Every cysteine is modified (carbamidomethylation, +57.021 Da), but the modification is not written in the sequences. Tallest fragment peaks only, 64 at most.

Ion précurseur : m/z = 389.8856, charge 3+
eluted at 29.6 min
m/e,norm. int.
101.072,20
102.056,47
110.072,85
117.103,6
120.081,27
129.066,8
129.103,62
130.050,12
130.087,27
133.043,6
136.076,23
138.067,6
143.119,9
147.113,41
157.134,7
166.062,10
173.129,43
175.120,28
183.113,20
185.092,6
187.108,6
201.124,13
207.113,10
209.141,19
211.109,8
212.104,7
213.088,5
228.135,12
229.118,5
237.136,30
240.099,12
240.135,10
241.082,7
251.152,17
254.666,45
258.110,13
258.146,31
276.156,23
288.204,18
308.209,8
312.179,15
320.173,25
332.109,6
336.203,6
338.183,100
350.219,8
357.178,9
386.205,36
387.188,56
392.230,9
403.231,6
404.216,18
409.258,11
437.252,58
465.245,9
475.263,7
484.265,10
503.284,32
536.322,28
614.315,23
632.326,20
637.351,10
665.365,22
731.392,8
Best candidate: SIHVVEVQEK
Confidence in the match: 0.99
Mods: none
Monoisotopic mass: 1166.6295 Da
Error: +4.6 ppm
Share of listed intensity explained: 77%
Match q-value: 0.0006
Source protein: F-actin-capping protein subunit beta (CAPZB, P47756)
Position in protein: 150-159
Order taken from the database: S1-I2
Ion assignments: 147.113 [y1] | 276.156 [y2] | 404.216 [y3] | 503.284 [y4] | 632.326 [y5] | 731.392 [y6] | 484.265 [y8^2+] | 201.124 [b2] | 338.183 [b3] | 437.252 [b4] | 536.322 [b5] | 665.365 [b6] | 129.103 [y1-18] | 130.087 [y1-17] | 258.146 [y2-18] | 386.205 [y3-18] | 387.188 [y3-17] | 614.315 [y5-18] | 475.263 [y8-18^2+] | 183.113 [b2-18] | 320.173 [b3-18] | 173.129 [a2] | 409.258 [a4] | 209.141 [internal HV-28] | 211.109 [internal VE-18] | 228.135 [internal VQ] | 229.118 [internal VE] | 237.136 [internal HV] | 240.099 [internal QE-18] | 251.152 [internal IH] | 258.110 [internal QE] | 336.203 [internal HVV] | 350.219 [internal IHV] | 357.178 [internal EVQ] | 465.245 [internal HVVE] | 101.072 [imm. Q] | 102.056 [imm. E] | 110.072 [imm. H]

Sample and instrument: Taxonomy: Homo sapiens. Experimental condition: strain: SK-MEL-103; material: cells; treatment: bait: FLAG-S-NRAS Q61R; extract: tandem affinity purification (anti-FLAG then S-protein). The digest was prepared with trypsin. Tandem mass spectra were obtained on Q Exactive by means of HCD fragmentation.